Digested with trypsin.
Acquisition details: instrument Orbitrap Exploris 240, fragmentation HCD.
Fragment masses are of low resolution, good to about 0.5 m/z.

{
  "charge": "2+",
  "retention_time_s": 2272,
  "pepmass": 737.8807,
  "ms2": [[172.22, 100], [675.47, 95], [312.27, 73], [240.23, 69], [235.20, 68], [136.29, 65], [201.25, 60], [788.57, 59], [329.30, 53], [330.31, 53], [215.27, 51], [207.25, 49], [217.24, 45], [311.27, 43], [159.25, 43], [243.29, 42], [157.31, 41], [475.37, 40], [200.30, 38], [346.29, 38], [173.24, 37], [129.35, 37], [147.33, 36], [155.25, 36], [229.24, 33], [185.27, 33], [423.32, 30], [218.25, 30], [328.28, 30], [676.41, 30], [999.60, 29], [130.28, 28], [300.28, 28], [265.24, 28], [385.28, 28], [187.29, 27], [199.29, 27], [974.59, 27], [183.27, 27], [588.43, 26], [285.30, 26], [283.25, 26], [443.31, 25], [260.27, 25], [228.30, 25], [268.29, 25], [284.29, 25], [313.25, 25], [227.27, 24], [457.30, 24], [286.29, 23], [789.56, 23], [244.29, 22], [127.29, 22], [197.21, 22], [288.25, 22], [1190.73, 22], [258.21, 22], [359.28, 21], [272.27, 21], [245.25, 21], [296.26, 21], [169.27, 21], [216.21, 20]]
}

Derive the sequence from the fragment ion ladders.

Precursor m/z 737.8807, charge 2+, neutral mass 1473.747 Da.

For the y series, read from the C-terminus and start from water plus a proton (19.018):
y1 147.33: +128.31 = K/Q
y2 218.25: +70.92 = A
y3 346.29: +128.04 = K/Q
y4 475.37: +129.08 = E
y5 588.43: +113.06 = L/I
y6 675.47: +87.04 = S
y7 788.57: +113.10 = L/I
y8 974.59: +186.02 = W
y10 1190.73: +216.14 = maybe C + L/I, or D + T, or E + S; order not shown
The gap from the last y ion to the whole peptide (MH+) is 284.02, which corresponds to maybe F + H, or H + M(+15.99), or K/Q + R; order not shown

b series from the N-terminal end, starting value H+ (1.007):
b2 172.22: +171.21 = maybe G + N; order not shown
b3 285.30: +113.08 = L/I

Result: (171.21 Da)L(216.14 Da)WLSLE(K/Q)A(K/Q), incomplete where a mass is shown. Leu and Ile weigh the same, so both are written L.

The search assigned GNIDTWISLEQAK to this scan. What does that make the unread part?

GN accounts for the 171.21 gap (calc. 171.064).
DT accounts for the 216.14 gap (calc. 216.075).
The whole peptide comes to 1473.746 Da, against 1473.747 measured.

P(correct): 0.99
Peak annotations:
147.33 → y1
218.25 → y2
346.29 → y3
475.37 → y4
588.43 → y5
675.47 → y6
788.57 → y7
974.59 → y8
1190.73 → y10
172.22 → b2
285.30 → b3
200.30 → y2-H2O
328.28 → y3-H2O
457.30 → y4-H2O
268.29 → b3-NH3
329.30 → y3-NH3 or y6-H2O 2+
159.25 → Imm-W
676.41 → y6 M+1
789.56 → y7 M+1